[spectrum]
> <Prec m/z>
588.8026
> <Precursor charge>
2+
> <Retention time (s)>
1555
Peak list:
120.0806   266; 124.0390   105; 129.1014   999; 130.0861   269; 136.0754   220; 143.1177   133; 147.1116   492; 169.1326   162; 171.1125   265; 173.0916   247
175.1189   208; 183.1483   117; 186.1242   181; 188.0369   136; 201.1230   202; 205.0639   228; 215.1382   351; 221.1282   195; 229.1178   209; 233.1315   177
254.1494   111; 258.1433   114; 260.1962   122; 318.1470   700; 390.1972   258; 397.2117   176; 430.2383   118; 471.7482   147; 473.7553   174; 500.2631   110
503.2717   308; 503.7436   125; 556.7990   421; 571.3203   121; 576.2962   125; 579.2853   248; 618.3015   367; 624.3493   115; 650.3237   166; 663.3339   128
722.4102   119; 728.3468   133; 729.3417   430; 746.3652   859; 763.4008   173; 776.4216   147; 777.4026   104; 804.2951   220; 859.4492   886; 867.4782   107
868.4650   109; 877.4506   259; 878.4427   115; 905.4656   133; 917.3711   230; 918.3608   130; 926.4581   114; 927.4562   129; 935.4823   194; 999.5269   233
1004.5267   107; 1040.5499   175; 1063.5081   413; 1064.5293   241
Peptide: LGM(+15.99)IQDLNEK (prob. 99%)
Mods: oxidation on M3
Calculated monoisotopic mass: 1175.5856 Da
Mass error: +4.3 ppm
Explained intensity: 47%
Source protein: Calponin-homology (CH) domain-containing protein (aspm-1, O17666)
Position in protein: 551-560
Taxon: Caenorhabditis elegans
Neutral mass: 1175.591 Da
Order not fixed by the main ion series: D6-L7, N8-E9
Peak labels: 129.1014 -> y1-H2O, 130.0861 -> y1-NH3, 143.1177 -> a2, 147.1116 -> y1, 171.1125 -> b2, 254.1494 -> b3-CH4SO, 258.1433 -> y2-H2O, 318.1470 -> b3, 390.1972 -> y3, 471.7482 -> y8-CH4SO++, 503.7436 -> y8++, 556.7990 -> prec-CH4SO++, 618.3015 -> y5, 728.3468 -> y6-H2O, 729.3417 -> y6-NH3, 746.3652 -> y6, 859.4492 -> y7, 1063.5081 -> y9

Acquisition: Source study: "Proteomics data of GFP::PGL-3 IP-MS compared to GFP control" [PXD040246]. This sample is of Caenorhabditis elegans origin. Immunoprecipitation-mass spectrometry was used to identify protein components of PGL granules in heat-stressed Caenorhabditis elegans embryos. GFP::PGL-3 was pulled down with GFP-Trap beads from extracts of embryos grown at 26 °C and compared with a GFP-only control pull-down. Enzymatic digestion was performed using trypsin. The peptide ions were fragmented by HCD; the mass spectrometer was Orbitrap Exploris 480.